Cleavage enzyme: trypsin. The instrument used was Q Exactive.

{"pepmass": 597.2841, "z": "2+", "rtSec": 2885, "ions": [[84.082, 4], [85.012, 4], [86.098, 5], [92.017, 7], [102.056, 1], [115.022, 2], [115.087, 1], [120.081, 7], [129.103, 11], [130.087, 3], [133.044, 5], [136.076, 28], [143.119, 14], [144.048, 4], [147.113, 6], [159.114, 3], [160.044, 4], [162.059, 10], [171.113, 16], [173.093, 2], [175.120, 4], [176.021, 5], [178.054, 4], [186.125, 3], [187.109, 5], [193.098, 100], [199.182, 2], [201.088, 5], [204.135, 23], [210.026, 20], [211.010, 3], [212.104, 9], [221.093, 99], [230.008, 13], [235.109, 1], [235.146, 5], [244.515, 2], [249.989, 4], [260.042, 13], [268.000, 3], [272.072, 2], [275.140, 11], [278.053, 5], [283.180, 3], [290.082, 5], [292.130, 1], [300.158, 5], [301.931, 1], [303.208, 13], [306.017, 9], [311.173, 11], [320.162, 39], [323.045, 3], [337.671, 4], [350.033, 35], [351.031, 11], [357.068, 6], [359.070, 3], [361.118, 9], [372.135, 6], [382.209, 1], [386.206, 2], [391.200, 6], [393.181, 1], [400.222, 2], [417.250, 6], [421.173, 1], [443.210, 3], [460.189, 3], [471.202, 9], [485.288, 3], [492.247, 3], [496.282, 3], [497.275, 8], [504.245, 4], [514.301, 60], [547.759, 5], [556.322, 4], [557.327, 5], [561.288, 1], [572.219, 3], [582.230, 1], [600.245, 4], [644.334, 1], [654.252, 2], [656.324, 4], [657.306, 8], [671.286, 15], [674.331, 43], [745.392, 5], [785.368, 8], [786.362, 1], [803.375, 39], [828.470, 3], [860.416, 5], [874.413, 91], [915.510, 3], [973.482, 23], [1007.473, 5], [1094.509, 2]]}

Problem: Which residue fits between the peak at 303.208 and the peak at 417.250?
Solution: The spacing comes out at 114.042. That corresponds to asparagine (N), residue mass 114.043.

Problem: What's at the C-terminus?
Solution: Lysine, K.

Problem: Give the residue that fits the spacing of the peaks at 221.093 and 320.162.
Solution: A residue mass of 99.068, that of valine (V), matches the observed gap of 99.069.

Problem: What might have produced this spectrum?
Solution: GYVAEC[Carbamidomethyl]PNVGK
Match probability: 0.99

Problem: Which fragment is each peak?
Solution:
| m/z | ion |
|---|---|
| 147.11 | y1 +K |
| 204.14 | y2 +G |
| 303.21 | y3 +V |
| 417.25 | y4 +N |
| 514.30 | y5 +P |
| 674.33 | y6 +C[Carbamidomethyl] |
| 337.67 | y6^2+ |
| 803.38 | y7 +E |
| 874.41 | y8 +A |
| 973.48 | y9 +V |
| 221.09 | b2 +GY |
| 320.16 | b3 +V |
| 391.20 | b4 +A |
| 129.10 | y1-H2O |
| 130.09 | y1-NH3 |
| 186.13 | y2-H2O |
| 187.11 | y2-NH3 |
| 400.22 | y4-NH3 |
| 497.28 | y5-NH3 |
| 657.31 | y6-NH3 |
| 785.37 | y7-H2O |
| 193.10 | a2 |
| 143.12 | int(VA-CO) |
| 171.11 | int(VA) |
| 173.09 | int(AE-CO) |
| 201.09 | int(AE) |
| 212.10 | int(PN) |
| 272.07 | int(EC[Carbamidomethyl]-H2O) |
| 290.08 | int(EC[Carbamidomethyl]) |
| 300.16 | int(VAE) |
| 311.17 | int(PNV) |
| 361.12 | int(AEC[Carbamidomethyl]) |
| 372.14 | int(C[Carbamidomethyl]PN) |
| 460.19 | int(VAEC[Carbamidomethyl]) |
| 471.20 | int(C[Carbamidomethyl]PNV) |
| 84.08 | Imm-K-NH3 |
| 102.06 | Imm-E |
| 133.04 | Imm-C(cam) |
| 136.08 | Imm-Y |

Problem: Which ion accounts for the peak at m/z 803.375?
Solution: m/z 803.375 is assigned as y7, that is, the last 7 residues (ECPNVGK), charge 1+.

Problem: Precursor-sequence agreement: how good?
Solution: The error is -0.8 ppm, given a calculated m/z of 597.2846.

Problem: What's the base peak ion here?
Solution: At m/z 193.098 the ion is a2, which denotes the first 2 residues (GY), charge 1+, minus CO.